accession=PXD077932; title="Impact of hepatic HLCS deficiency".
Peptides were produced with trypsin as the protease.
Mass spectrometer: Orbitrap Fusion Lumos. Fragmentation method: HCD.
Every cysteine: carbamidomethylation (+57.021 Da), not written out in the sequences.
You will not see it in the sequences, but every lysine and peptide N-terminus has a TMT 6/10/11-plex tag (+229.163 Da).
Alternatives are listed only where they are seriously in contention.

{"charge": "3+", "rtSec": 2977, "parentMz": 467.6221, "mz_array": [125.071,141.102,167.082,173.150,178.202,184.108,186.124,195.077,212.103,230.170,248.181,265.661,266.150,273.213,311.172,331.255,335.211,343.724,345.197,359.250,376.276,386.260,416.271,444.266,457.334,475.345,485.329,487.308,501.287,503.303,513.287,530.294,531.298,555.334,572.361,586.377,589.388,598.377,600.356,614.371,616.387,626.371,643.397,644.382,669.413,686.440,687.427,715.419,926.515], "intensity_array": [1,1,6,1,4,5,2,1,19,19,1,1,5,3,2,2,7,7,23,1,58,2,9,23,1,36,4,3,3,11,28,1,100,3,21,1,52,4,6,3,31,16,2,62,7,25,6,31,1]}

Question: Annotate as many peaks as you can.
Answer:
- y1, 376.276
- y2, 475.345
- y3, 589.388
- y4, 686.440
- y4(2+), 343.724
- b1, 345.197
- b2, 444.266
- b3, 531.298
- b4, 644.382
- b5, 715.419
- b7, 926.515
- y1-NH3, 359.250
- y2-H2O, 457.334
- y3-NH3, 572.361
- y4-NH3, 669.413
- y4-NH3(2+), 335.211
- b3-H2O, 513.287
- b4-H2O, 626.371
- a2, 416.271
- a3, 503.303
- a4, 616.387
- a5, 687.427
- PN-CO internal, 184.108
- PN internal, 212.103
- PNV internal, 311.172
- whole tag, 230.170

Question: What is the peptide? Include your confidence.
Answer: {"DVSLAPNVK": 0.99}

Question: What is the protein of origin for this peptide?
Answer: UDP-glucuronosyltransferase 3A1 (Ugt3a1, Q3UP75), residues 339 to 347; it is shared, with other genes numbering 1.

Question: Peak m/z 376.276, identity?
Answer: Peak m/z 376.276 -> y1: the last residue (K), charge 1+.

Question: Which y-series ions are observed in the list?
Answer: y1, y2, y3 and y4.